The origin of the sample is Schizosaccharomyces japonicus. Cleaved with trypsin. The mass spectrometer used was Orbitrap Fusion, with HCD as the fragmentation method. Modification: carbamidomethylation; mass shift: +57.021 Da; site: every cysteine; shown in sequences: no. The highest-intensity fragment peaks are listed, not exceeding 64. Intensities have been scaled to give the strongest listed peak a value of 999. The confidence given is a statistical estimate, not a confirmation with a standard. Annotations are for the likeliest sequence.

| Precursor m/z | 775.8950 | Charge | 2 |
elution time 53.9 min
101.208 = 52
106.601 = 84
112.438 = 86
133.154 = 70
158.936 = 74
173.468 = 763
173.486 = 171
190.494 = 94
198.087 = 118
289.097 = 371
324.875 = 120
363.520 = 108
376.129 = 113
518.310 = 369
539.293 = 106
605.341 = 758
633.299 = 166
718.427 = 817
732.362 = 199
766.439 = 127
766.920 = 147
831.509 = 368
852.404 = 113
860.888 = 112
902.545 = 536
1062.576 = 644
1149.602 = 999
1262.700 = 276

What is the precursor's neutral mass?
Take the m/z, subtract 1.00728, multiply what remains by 2, and you get 1549.775 Da.

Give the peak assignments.
518.310 -> y4, 605.341 -> y5, 718.427 -> y6, 831.509 -> y7, 902.545 -> y8, 1062.576 -> y9, 1149.602 -> y10, 1262.700 -> y11, 289.097 -> b3

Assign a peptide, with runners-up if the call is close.
GCALSCAILSPVFR
Match confidence: very high

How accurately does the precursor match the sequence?
With a calculated m/z of 775.8945, the error comes to +0.6 ppm.

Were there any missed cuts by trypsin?
Zero missed sites.

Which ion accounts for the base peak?
m/z 1149.602: y10, the last 10 residues (SCAILSPVFR), charge 1+.

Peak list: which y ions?
y4, y5, y6, y7, y8, y9, y10 and y11.